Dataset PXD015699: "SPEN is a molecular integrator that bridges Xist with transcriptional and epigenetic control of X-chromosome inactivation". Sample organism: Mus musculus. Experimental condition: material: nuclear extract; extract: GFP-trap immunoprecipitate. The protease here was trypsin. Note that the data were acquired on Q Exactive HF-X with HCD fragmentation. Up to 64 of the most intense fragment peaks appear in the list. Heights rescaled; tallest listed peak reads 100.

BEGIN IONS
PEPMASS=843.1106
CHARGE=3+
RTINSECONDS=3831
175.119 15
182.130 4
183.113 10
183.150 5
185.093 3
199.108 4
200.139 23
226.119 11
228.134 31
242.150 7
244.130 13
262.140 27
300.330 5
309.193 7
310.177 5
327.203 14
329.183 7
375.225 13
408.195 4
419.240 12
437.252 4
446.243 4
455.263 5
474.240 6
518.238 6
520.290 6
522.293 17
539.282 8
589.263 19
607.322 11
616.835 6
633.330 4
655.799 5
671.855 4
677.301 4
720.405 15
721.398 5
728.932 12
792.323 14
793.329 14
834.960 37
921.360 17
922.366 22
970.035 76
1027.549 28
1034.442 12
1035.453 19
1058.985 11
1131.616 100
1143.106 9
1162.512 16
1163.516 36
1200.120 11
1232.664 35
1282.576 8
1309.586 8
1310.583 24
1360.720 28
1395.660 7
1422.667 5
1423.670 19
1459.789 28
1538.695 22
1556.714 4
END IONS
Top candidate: KDMVDPVNGDTLTERDIIVLQR (very likely, 90%)
Mods: none | Molecular formula: C107H183N31O37S | Calculated monoisotopic mass: 2526.3112 Da | Matched intensity: 20% | Bonds covered: 6 of 21 | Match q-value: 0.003 | Protein match: Nitric oxide synthase-interacting protein (Nosip, Q9D6T0) | Position in protein: 257-278 | Species: Mus musculus | Precursor neutral mass: 2526.310 Da | Residues the ladder does not order: M3-V4, P6-D10, T11-Q21
What each peak is: 175.119 [y1+], 226.119 [b2-H2O+], 244.130 [b2+], 446.243 [a4+], 474.240 [b4+], 589.263 [b5+], 728.932 [y12++], 970.035 [y17++], 1027.549 [y18++], 1200.120 [y21++]